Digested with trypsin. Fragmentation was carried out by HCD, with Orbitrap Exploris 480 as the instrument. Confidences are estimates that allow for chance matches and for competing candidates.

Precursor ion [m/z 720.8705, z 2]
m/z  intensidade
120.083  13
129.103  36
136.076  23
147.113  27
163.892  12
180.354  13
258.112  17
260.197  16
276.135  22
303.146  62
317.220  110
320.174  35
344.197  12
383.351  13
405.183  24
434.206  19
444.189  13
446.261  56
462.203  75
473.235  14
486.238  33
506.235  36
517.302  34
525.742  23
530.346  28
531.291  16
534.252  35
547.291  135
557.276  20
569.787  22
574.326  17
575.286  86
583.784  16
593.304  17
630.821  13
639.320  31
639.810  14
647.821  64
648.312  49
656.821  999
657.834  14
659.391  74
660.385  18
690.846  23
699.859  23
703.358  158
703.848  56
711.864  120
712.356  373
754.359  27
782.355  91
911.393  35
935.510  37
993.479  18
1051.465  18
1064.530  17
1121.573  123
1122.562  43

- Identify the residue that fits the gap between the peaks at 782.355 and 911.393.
  The gap is 129.038, which matches glutamate (E), residue mass 129.043.

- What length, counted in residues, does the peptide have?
  Length: 11 residues.

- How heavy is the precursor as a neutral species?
  With 1.00728 as the proton mass, (m/z − 1.00728) × 2 = 1439.726 Da.

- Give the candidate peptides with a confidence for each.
  YRGEFEERVQK
P(correct): 99%
Other possibilities: nothing close

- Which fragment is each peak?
  - 120.08: F immonium
- 129.10: y1-H2O
- 136.08: Y immonium
- 147.11: y1
- 303.15: b2-NH3
- 320.17: b2
- 506.24: b4
- 525.74: b8-NH3^2+
- 530.35: y4
- 534.25: b8^2+
- 583.78: b9^2+
- 630.82: y10-NH3^2+
- 647.82: b10^2+
- 659.39: y5
- 711.86: parent-H2O^2+
- 712.36: parent-NH3^2+
- 754.36: a6
- 782.36: b6
- 911.39: b7
- 935.51: y7
- 1064.53: y8
- 1121.57: y9